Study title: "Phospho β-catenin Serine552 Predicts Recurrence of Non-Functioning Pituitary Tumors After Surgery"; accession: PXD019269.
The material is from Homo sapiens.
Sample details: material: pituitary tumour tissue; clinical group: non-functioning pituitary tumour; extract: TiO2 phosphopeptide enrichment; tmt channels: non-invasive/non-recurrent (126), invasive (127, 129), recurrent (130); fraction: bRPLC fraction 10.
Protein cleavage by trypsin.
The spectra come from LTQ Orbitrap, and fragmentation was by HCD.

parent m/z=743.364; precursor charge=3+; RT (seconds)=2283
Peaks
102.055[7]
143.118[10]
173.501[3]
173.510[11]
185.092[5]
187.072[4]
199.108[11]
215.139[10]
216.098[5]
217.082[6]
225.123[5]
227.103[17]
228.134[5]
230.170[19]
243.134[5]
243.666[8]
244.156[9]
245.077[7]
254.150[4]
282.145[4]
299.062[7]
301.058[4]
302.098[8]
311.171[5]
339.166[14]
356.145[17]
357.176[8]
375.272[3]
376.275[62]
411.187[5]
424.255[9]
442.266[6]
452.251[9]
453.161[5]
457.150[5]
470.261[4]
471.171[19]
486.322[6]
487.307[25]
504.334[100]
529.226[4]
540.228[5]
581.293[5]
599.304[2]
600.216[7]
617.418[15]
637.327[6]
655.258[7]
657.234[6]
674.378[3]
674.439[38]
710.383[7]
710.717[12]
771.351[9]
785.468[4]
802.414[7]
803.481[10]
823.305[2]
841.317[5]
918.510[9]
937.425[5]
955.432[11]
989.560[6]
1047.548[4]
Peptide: ELGGLEGDPSPEEDEGIQK(tmt) (0.99)
Modified residues: a TMT 6/10/11-plex tag on K19
Chemical formula: C91[13C]4H151N22[15N]O38
Calculated monoisotopic mass: 2227.0695 Da
Explained intensity: 81%
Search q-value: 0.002
Order not shown by the fragments: E1-L2, G7-D8, P9-S10, P11-E12
Peaks accounted for:
376.275	y1
504.334	y2
617.418	y3
674.439	y4
803.481	y5
918.510	y6
1047.548	y7
637.327	y9(2+)
243.134	b2
357.176	b4
470.261	b5
599.304	b6
771.351	b8
955.432	b10
486.322	y2-H2O
487.307	y2-NH3
244.156	y2-NH3(2+)
785.468	y5-H2O
225.123	b2-H2O
282.145	b3-H2O
339.166	b4-H2O
452.251	b5-H2O
581.293	b6-H2O
937.425	b10-H2O
102.055	a1
215.139	a2
442.266	a5
185.092	int(PS)
187.072	int(EG)
199.108	int(PE-CO)
217.082	int(ED-CO)
227.103	int(PE)
228.134	int(LGG)
245.077	int(ED)
302.098	int(EGD)
356.145	int(PEE)
411.187	int(PSPE)
471.171	int(PEED)
540.228	int(PSPEE)
600.216	int(PEEDE)
655.258	int(PSPEED)
657.234	int(PEEDEG)
230.170	whole tag